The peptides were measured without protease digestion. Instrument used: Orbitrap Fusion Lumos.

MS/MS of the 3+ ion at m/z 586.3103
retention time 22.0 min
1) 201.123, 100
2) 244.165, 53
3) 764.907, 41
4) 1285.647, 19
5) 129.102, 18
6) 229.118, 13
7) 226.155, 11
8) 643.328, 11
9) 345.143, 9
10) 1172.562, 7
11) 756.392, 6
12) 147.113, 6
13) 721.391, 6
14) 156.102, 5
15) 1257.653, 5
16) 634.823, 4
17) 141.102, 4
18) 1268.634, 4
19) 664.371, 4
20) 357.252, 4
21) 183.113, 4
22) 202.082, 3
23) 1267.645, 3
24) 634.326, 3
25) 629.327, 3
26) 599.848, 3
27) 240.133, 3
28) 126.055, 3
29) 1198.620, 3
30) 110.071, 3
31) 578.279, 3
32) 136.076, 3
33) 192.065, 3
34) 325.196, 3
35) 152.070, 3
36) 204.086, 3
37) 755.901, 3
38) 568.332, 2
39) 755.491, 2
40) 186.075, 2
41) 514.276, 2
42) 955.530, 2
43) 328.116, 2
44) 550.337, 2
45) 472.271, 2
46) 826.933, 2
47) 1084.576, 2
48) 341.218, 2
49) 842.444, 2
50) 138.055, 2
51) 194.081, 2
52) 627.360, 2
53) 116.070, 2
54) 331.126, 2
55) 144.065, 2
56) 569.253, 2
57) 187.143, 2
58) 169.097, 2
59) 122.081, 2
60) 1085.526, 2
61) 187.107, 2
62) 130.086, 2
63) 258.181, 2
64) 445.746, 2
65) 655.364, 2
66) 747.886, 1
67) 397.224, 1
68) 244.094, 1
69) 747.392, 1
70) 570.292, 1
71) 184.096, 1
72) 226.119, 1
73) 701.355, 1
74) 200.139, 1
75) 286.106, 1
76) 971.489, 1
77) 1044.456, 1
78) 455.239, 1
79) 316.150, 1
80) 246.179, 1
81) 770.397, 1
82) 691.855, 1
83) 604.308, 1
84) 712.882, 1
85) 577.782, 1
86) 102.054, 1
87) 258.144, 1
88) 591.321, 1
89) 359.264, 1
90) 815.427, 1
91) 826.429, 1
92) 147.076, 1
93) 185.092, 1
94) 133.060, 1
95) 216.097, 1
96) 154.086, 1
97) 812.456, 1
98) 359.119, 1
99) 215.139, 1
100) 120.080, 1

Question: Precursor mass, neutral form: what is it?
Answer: Using (m/z − 1.00728) × 3, the mass is 1755.909 Da.

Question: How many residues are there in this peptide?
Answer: Its length is 15 residues.

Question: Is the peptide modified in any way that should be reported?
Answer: Modifications to report: none.

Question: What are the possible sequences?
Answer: DISNENTIDRNKIPK
Confidence in the match: 99%

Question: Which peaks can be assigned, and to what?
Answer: [(102.05, "imm E"), (129.10, "y1-H2O"), (130.09, "y1-NH3"), (147.11, "y1"), (187.14, "int TI-CO"), (201.12, "a2"), (202.08, "int SN"), (215.14, "int TI"), (216.10, "int NT"), (226.16, "y2-H2O"), (229.12, "b2"), (244.09, "int NE"), (244.17, "y2"), (316.15, "b3"), (331.13, "int SNE"), (345.14, "int ENT"), (357.25, "y3"), (514.28, "int DRNK"), (599.85, "y10 2+"), (655.36, "y11-H2O 2+"), (664.37, "y11 2+"), (712.88, "y12-NH3 2+"), (721.39, "y12 2+"), (755.49, "y6"), (755.90, "y13-H2O 2+"), (756.39, "y13-NH3 2+"), (764.91, "y13 2+")]

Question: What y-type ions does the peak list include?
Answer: y1, y2, y3, y6, y10, y11, y12 and y13.

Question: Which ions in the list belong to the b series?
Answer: b2 and b3.

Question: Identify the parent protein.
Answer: Uncharacterized protein PF11_0213-like (LOC103509222, A0A3Q0IT24), residues 1925 to 1939.

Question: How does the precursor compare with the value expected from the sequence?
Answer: Error in ppm: -1.4 (calculated m/z 586.3111).